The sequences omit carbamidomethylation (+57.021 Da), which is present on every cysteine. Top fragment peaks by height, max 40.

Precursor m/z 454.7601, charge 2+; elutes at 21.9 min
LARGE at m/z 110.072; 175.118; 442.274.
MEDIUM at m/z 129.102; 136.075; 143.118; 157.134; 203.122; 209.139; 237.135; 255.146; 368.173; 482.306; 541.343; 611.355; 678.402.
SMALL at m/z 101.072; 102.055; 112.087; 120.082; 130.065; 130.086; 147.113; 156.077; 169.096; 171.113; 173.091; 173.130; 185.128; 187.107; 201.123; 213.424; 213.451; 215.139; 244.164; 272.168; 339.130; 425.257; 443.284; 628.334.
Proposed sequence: MVHVPLGR (0.98)
Mods: none | Theoretical neutral mass: 907.5062 Da | Precursor mass error: -0.6 ppm | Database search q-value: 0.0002 | Order not fixed by the main ion series: M1-V2, P5-G7
Explained peaks: 110.07 -> H immonium, 112.09 -> R-17 immonium, 143.12 -> int(LG-28), 171.11 -> int(LG), 175.12 -> y1, 203.12 -> a2, 209.14 -> int(VH-28), 237.14 -> int(VH), 368.17 -> b3, 442.27 -> y4, 541.34 -> y5, 678.40 -> y6

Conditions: The biological material was derived from Mycobacterium tuberculosis. The sample: material: cells; medium: Middlebrook 7H9 with OADC; extract: whole-cell lysate, in-gel trypsin digest. The protease used was trypsin. Acquired on Q Exactive.